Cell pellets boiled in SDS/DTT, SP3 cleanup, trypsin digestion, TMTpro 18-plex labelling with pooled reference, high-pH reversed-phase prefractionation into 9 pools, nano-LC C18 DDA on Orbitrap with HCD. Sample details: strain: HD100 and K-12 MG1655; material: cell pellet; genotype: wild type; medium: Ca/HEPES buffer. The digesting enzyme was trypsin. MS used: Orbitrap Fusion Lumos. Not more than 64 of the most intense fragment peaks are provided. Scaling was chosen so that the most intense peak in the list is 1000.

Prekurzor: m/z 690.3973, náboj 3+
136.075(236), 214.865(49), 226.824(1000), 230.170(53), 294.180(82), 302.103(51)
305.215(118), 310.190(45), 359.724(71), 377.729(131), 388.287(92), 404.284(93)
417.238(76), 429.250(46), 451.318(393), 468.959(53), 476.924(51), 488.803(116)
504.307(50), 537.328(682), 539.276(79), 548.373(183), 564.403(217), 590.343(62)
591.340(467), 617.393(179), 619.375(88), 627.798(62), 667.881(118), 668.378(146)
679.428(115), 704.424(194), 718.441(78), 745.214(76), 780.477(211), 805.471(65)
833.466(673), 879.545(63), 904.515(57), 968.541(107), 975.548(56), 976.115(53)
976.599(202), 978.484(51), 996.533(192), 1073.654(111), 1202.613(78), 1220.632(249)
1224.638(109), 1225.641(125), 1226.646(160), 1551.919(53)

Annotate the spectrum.
* 451.318 = y1 +K(+304.21)
* 564.403 = y2 +L
* 679.428 = y3 +D
* 780.477 = y4 +T
* 879.545 = y5 +V
* 976.599 = y6 +P
* 488.803 = y6++
* 1073.654 = y7 +P
* 537.328 = y7++
* 591.340 = b3 +(+304.21)-TGQ
* 704.424 = b4 +I
* 833.466 = b5 +E
* 996.533 = b6 +Y
* 805.471 = a5
* 968.541 = a6
* 294.180 = internal PPV
* 136.075 = immonium Y
* 305.215 = cleaved tag

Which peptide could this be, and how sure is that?
(+304.21)-TGQIEYPPVTDLK(+304.21) - 99%

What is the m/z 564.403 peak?
m/z 564.403 is labelled y2, which refers to the last 2 residues (LK), charge 1+.

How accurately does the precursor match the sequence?
The m/z calculates to 690.3973, so the error is 0.0 ppm.

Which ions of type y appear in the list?
y1, y2, y3, y4, y5, y6 and y7.

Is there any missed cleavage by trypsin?
No site was missed.